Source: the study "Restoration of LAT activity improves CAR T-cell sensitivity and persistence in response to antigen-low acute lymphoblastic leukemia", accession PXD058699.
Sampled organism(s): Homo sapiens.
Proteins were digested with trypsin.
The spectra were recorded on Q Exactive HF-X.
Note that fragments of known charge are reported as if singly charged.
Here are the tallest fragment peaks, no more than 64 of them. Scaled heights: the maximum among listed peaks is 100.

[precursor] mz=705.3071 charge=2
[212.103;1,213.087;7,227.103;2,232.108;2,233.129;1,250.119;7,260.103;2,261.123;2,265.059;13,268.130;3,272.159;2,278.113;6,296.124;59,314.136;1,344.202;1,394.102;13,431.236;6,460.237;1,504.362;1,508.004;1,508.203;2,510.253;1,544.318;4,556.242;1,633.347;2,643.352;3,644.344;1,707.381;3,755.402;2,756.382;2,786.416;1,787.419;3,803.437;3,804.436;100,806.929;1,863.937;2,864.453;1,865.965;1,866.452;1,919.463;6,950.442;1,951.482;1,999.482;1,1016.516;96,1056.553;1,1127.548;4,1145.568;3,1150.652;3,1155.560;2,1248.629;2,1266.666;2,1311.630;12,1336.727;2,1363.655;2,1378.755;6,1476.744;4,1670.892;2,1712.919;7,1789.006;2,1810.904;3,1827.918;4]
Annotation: y_6 804.436; y_8 1016.516; b_3-98 296.124; b_3 394.102; b_2 265.059; internal-PD 213.087; y_3 431.236; y_7 919.463; y_9-18 1127.548; y_4 544.318; y_5 707.381; y_9 1145.568; internal-PE 227.103; b_5-98 508.203; internal-PY 261.123; y_2 344.202; y_7^2 460.237; internal-PY-28 233.129; y_8-17 999.482
Sequence: S[+79.9663]PEPDPYLSYR[+6.0201] [99%]
Molecular formula: C54[13C]6H87N14O23P
Matched intensity: 75%
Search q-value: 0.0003
Protein's organism: Homo sapiens